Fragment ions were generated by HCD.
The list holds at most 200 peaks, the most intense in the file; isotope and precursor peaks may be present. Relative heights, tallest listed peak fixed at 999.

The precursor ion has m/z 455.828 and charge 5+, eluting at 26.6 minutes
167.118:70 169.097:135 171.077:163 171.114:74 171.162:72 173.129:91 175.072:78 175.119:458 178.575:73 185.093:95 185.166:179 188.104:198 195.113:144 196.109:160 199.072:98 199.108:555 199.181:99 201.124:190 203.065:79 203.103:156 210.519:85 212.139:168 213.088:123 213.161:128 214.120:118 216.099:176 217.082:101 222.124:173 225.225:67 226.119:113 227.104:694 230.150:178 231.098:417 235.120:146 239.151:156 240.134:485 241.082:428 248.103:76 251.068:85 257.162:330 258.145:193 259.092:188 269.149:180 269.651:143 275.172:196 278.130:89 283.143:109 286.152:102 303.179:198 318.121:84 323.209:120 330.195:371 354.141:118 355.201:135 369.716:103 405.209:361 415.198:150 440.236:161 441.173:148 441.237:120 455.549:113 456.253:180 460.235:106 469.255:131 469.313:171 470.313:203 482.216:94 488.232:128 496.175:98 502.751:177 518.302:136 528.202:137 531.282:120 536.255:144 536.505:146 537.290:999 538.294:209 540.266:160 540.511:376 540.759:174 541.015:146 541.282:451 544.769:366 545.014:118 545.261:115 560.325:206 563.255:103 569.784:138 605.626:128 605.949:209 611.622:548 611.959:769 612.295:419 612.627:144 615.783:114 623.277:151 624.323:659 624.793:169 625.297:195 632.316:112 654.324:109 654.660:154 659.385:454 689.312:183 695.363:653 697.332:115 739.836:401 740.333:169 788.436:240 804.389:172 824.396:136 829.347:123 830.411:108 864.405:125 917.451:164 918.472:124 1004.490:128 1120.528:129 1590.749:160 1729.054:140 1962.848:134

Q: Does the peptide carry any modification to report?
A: Negative.

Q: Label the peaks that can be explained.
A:
* 275.172 = y2
* 560.325 = y4
* 659.385 = y5
* 330.195 = y5++
* 788.436 = y6
* 917.451 = y7
* 1004.490 = y8
* 502.751 = y8++
* 624.793 = y10++
* 689.312 = y11++
* 739.836 = y12++
* 536.255 = y13+++
* 611.622 = y15+++
* 654.324 = y16+++
* 214.120 = b2
* 257.162 = y2-H2O
* 258.145 = y2-NH3
* 615.783 = y10-H2O++
* 196.109 = b2-H2O
* 569.784 = b10-H2O++
* 611.959 = y15+++ M+1
* 612.295 = y15+++ M+2
* 612.627 = y15+++ M+3
* 625.297 = y10++ M+1
* 654.660 = y16+++ M+1
* 740.333 = y12++ M+1

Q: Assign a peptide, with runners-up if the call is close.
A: VNTKPEKTEEDSEEVREQK, probability 99%

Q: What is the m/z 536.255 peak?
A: The ion at m/z 536.255 is y13+++, corresponding to the last 13 residues (KTEEDSEEVREQK), charge 3+.